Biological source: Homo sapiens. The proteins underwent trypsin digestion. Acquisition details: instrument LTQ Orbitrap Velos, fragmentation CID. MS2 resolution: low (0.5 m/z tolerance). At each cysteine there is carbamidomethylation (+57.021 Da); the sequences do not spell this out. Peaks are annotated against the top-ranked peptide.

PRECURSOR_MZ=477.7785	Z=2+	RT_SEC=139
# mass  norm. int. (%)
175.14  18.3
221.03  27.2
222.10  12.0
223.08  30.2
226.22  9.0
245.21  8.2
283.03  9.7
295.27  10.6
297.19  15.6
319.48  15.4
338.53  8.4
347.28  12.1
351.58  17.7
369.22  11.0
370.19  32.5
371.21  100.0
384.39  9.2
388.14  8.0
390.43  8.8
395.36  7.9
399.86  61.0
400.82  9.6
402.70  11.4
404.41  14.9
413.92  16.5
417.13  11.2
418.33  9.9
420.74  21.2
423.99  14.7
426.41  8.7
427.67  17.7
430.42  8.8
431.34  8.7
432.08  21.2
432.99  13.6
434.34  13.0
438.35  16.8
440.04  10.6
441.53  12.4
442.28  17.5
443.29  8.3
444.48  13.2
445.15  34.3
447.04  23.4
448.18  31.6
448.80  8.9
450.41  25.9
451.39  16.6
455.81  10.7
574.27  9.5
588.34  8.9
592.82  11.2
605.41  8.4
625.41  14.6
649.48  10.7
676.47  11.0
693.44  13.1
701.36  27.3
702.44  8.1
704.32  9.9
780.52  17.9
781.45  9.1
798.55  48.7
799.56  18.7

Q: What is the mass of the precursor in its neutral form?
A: 953.542 Da, found by subtracting 1.00728 from the m/z and multiplying the difference by 2.

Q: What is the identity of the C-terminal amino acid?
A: R, arginine.

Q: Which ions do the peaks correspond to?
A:
ion	m/z
y1 +R	175.14
y7	798.55
y7²⁺	399.86
b6	693.44
b7 +S	780.52
y2-NH3	245.21
b6-NH3	676.47
a2	226.22
y7+i	799.56

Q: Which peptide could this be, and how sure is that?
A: RPPQTLSR
Confidence in the match: 90%